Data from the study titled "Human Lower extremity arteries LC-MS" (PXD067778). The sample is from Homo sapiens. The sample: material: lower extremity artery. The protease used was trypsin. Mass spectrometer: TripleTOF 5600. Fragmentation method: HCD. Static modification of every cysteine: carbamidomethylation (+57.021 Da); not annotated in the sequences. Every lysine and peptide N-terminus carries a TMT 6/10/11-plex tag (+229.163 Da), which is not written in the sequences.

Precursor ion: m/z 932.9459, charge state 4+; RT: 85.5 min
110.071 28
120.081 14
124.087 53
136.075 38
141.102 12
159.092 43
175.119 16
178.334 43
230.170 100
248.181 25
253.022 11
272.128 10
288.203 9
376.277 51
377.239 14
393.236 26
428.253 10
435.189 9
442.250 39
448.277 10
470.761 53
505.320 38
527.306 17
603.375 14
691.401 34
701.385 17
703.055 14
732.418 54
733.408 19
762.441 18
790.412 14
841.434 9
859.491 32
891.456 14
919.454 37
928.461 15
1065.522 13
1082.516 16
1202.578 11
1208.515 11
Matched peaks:
| m/z | ion |
|---|---|
| 376.28 | y1 +K |
| 505.32 | y2 +E |
| 691.40 | y3 +W |
| 762.44 | y4 +A |
| 859.49 | y5 +P |
| 377.24 | b1 +F |
| 448.28 | b2 +A |
| 790.41 | b8 |
| 919.45 | b9 +E |
| 1082.52 | b10 +Y |
| 1208.52 | b20²⁺ |
| 891.46 | a9 |
| 120.08 | F immonium |
| 136.08 | Y immonium |
| 159.09 | W immonium |
| 230.17 | intact tag |
Possible peptides:
1. FAGGGGGGEYMEQEEDWDRDLLLDPAWEK - highly likely
PTMs: only the fixed ones
Molecular formula: C160[13C]8H244N38[15N]2O54S
Calculated mass: 3727.7506 Da
Error: +1.0 ppm
Cleavages seen: 11 of 28
Protein: Alpha-actinin-3 (ACTN3, Q08043)
Position in protein: 17-45
Measured neutral mass: 3727.754 Da
Residues whose order the peaks leave open: M11-D20, L21-D24